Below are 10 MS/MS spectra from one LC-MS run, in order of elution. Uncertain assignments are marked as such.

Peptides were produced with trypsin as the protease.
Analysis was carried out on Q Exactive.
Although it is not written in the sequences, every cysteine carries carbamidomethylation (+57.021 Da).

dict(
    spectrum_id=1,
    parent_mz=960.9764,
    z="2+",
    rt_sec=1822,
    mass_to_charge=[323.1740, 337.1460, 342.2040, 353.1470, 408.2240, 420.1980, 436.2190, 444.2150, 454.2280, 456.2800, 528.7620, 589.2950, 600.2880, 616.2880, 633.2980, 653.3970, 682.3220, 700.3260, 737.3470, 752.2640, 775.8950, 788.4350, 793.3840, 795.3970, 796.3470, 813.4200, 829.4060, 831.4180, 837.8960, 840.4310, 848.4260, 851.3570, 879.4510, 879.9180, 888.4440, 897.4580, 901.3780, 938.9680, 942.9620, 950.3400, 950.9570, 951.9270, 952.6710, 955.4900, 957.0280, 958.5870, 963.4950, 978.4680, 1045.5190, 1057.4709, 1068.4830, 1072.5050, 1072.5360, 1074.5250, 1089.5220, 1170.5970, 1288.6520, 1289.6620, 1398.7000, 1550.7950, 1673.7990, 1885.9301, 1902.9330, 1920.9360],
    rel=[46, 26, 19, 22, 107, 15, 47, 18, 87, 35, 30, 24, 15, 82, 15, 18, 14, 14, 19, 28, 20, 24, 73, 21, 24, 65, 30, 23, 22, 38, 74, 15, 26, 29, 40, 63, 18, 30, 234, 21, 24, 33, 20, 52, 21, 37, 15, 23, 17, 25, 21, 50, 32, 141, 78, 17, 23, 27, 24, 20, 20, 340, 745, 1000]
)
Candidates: no confident match

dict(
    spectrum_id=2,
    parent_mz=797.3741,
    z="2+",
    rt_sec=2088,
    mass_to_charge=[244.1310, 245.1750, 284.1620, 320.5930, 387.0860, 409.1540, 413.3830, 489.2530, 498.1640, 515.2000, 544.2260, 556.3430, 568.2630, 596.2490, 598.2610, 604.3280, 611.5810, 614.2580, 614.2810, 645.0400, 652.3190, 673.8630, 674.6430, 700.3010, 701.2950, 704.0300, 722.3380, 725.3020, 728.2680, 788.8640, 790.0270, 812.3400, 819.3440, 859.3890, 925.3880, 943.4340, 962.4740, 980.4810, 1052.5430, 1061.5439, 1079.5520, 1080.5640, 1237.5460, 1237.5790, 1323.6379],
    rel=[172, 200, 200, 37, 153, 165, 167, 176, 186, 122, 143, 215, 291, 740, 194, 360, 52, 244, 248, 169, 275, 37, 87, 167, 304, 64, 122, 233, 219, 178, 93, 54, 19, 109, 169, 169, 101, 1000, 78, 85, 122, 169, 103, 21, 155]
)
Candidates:
- CQ(-nh3)DKVSQLYMNPK (70%)
Peak annotations:
y8	980.4810
b5-H2O	596.2490
y10++	604.3280
b6	701.2950
y5	652.3190
b5	614.2580
b4-NH3	498.1640
parent-NH3++	788.8640
y4	489.2530
int(DK)	244.1310
int(YMN)	409.1540
b4	515.2000
y9	1079.5520
y8-H2O	962.4740
y9-H2O	1061.5439
b7-NH3	812.3400

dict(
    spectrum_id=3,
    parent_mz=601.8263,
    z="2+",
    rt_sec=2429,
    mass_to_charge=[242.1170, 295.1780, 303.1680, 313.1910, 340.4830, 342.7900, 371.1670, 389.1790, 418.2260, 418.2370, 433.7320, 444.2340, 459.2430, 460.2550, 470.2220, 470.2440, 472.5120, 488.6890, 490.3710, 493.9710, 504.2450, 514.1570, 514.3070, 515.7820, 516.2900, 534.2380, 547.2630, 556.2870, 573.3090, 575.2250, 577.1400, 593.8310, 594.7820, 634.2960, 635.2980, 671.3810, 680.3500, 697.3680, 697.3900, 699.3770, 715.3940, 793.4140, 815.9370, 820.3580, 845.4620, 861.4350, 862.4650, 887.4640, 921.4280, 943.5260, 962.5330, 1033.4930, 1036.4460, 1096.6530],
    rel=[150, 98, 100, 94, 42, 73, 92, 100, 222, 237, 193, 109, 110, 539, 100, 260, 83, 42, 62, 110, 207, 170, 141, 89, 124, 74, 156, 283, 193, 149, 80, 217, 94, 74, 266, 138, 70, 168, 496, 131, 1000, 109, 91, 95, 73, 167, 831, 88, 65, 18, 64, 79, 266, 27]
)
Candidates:
- GPSVFP(ox)LAPSSK (35%)
Peak annotations:
y7	715.3940
y8	862.4650
y7-H2O	697.3900
b5-H2O	470.2440
y4	418.2260
y11++	573.3090
y3-H2O	303.1680
y10-H2O++	515.7820
y9-H2O	943.5260

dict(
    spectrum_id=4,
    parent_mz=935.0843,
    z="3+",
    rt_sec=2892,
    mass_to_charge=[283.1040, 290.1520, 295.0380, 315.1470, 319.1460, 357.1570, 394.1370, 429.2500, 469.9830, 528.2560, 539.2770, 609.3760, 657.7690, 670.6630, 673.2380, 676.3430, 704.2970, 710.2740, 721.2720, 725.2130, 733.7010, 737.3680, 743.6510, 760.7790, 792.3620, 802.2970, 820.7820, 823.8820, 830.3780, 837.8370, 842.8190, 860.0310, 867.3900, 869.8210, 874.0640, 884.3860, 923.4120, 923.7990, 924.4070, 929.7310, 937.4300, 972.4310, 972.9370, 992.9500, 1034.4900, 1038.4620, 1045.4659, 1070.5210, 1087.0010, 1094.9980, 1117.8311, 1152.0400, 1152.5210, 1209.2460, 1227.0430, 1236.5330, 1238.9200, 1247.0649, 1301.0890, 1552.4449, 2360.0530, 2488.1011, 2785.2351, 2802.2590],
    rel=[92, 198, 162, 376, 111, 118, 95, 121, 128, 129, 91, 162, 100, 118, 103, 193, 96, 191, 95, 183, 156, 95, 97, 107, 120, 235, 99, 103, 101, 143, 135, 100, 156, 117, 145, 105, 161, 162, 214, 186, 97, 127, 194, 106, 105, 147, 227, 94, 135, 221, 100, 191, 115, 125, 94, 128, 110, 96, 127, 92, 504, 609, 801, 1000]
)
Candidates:
- WQQGN(deam)VFSCSVMHEALHN(deam)HYTQK (50%)
- WQQGNVFSCSVMHEALHN(deam)HYTQK with an M+1 precursor (5%)
- WQQ(deam)GNVFSCSVMHEALHN(deam)HYTQK (5%)
Peak annotations under the best match:
b2	315.1470
y17++	1045.4659
y18++	1094.9980
y5	676.3430
b14-NH3++	837.8370
y21-NH3++	1236.5330
y19++	1152.5210
y21+++	830.3780
y4	539.2770

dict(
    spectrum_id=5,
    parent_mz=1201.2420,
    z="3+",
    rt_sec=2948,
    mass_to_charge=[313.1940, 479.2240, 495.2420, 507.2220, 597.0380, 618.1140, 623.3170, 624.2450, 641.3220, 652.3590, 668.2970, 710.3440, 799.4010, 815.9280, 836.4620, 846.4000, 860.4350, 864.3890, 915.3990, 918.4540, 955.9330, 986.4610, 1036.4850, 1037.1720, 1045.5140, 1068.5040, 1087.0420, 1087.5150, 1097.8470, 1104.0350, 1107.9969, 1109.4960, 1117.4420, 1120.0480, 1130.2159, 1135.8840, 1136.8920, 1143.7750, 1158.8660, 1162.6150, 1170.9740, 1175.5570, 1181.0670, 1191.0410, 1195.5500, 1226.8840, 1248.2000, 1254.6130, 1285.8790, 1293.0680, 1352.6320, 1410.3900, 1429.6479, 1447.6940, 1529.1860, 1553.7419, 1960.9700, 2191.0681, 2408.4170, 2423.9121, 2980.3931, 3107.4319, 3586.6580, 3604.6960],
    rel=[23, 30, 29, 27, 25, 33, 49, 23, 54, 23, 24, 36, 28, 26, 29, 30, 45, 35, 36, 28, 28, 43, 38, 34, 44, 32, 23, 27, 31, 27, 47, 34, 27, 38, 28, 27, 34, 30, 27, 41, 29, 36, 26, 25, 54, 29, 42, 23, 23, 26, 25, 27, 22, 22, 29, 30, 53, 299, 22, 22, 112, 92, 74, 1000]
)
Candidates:
- VDNALQSGNSQESVT(-h2o)EQDSKDSTYSLSSTLTLSK (10%)
- VD(-h2o)NALQSGNSQESVTEQDSKDSTYSLSSTLTLSK (10%)
- VDNALQS(-h2o)GNSQESVTEQDSKDSTYSLSSTLTLSK (5%)
Same sequence; the site is what is uncertain.
Peak annotations under the best match:
b6	641.3220
parent-NH3+++	1195.5500
y18	1960.9700
b6-H2O	623.3170
b21++	1107.9969
y19++	1045.5140
b10	986.4610
y19-H2O++	1036.4850
b7-H2O	710.3440
y8	836.4620
y15++	815.9280
y20++	1087.0420
b14	1429.6479

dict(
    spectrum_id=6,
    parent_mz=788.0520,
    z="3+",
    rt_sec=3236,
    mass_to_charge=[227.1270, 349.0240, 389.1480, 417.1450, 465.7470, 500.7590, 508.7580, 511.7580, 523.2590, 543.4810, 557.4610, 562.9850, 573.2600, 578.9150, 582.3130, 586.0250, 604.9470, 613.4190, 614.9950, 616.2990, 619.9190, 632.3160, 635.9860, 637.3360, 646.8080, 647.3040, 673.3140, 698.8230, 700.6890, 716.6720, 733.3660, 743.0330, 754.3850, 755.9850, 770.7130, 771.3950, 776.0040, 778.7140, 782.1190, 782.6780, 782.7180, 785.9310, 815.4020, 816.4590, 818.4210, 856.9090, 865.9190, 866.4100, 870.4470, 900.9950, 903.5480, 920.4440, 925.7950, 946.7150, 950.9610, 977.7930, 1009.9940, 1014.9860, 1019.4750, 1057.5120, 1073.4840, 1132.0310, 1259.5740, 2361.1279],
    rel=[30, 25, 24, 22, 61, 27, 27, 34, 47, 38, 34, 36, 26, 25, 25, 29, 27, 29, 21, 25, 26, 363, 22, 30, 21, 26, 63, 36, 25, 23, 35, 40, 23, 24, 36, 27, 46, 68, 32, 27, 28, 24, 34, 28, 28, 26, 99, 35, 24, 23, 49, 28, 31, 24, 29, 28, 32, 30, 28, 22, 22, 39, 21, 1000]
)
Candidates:
- VYACEVTHQGLSSPVT(-h2o)KSFNR (25%)
Peak annotations:
b12++	673.3140
y8++	465.7470
y4	523.2590
y20++	1132.0310
y18++	1014.9860
b17++	920.4440
y9-NH3++	500.7590
b10++	573.2600
y16++	870.4470

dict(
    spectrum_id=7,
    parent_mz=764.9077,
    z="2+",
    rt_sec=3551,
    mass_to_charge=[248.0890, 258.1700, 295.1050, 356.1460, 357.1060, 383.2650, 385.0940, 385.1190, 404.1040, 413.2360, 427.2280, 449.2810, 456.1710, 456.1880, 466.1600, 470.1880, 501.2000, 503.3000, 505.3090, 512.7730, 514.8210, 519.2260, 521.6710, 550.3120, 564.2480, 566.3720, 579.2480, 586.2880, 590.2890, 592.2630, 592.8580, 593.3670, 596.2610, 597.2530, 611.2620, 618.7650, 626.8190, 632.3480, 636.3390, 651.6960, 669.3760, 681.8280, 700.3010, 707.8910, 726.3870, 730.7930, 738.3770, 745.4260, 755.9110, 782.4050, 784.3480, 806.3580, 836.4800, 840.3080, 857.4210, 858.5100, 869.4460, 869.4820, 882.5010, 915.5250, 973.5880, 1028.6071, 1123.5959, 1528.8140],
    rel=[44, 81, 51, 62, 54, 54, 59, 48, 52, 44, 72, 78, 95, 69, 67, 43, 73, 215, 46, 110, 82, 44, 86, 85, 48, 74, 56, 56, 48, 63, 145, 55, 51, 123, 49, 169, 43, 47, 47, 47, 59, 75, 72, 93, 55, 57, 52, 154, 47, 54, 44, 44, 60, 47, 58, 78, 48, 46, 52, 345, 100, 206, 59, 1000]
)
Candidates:
- DNN(deam)GVIGLLEPMKK (85%)
- DN(deam)NGVIGLLEPMKK (10%)
Same sequence; the site is what is uncertain.
Error: +2.7 ppm
Peak annotations under the best match:
y8	915.5250
y4	503.3000
y9	1028.6071
y6	745.4260
y11++	592.8580
b6-NH3	597.2530
y9++	514.8210
y7	858.5100
b5	501.2000
b4-NH3	385.0940
int(VIGL)	383.2650
b6-H2O	596.2610
y5	632.3480
parent-H2O++	755.9110
int(GLLE)	413.2360

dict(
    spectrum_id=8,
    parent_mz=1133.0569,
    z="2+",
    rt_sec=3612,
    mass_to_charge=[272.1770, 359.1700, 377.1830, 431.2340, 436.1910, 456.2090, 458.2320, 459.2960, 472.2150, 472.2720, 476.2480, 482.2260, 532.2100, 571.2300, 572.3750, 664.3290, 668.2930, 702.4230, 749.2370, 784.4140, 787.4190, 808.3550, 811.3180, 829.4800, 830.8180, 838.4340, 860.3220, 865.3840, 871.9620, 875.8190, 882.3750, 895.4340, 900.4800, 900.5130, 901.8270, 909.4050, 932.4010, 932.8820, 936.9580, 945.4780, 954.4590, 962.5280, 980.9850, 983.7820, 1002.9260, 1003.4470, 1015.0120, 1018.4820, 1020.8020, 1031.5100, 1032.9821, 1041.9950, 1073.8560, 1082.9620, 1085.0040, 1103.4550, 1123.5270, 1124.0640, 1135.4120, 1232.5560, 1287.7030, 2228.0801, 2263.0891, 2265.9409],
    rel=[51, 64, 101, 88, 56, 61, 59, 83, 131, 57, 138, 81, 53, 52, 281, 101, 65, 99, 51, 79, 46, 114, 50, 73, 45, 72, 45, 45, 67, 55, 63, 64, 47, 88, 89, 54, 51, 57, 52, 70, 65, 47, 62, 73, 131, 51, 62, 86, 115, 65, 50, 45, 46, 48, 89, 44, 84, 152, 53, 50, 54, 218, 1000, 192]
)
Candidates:
- AFSAVDTDGN(deam)GTINAQELGAALK with an M+1 precursor (60%)
- AFSAVDTDGNGTIN(deam)AQELGAALK with an M+1 precursor (10%)
- AFSAVDTDGN(deam)GTIN(deam)AQELGAALK (10%)
A deamidated peptide is hard to tell from a heavier isotope of the unmodified one.
Peak annotations under the best match:
y6	572.3750
b5	476.2480
b4	377.1830
y9	900.5130
y5	459.2960
y8	829.4800
b4-H2O	359.1700
b5-H2O	458.2320
b13-H2O	1232.5560

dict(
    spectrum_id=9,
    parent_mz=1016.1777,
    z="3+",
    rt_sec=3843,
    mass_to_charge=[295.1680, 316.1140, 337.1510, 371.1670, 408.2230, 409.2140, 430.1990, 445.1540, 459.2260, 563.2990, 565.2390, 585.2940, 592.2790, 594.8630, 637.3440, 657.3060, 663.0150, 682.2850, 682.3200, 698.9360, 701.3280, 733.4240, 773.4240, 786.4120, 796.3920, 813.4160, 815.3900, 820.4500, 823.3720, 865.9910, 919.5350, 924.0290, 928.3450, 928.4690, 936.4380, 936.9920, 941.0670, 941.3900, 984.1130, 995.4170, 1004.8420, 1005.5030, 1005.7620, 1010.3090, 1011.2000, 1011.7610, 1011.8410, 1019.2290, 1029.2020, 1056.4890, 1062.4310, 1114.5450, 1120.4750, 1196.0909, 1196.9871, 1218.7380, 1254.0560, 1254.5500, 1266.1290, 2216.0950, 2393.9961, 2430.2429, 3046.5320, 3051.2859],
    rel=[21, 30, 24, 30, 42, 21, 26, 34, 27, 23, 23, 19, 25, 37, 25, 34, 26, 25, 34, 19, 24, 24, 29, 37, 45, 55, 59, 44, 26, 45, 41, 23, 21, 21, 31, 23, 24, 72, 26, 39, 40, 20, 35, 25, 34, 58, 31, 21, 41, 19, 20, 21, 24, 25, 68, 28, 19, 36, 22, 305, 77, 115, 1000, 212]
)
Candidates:
- EPQVYTLPPSREEM(ox)TKN(-nh3)QVSLTCLVK (20%)
- EPQVYTLPPSREEM(ox)TKNQ(-nh3)VSLTCLVK (10%)
Same sequence; the site is what is uncertain.
Peak annotations under the best match:
y19	2216.0950
y21	2430.2429
b7-H2O	813.4160
y7	820.4500
y8	919.5350
b3-H2O	337.1510
b6-NH3	701.3280
y6	733.4240
b8	928.4690

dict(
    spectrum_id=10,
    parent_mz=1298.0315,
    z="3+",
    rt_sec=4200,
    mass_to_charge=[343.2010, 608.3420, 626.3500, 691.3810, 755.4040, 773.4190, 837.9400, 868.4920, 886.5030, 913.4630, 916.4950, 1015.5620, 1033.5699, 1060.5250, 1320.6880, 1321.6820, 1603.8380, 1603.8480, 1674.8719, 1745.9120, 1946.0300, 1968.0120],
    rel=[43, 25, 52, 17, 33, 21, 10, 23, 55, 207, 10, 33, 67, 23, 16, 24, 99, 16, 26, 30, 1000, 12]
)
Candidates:
- VYRGLLKTTM(ox)DPNDVILATHASVDNLLHLSGLLER with an M+1 precursor (15%)
- VPMGKVPHLWGQSLYILSSLLAEGFLAAGEIDPLNR (5%)
- VYRGLLKTTM(ox)DPN(deam)DVILATHASVDNLLHLSGLLER (5%)
- VYRGLLKTTM(ox)DPNDVILATHASVDN(deam)LLHLSGLLER (5%)
Peak annotations under the best match:
b17	1946.0300
b6-NH3++	343.2010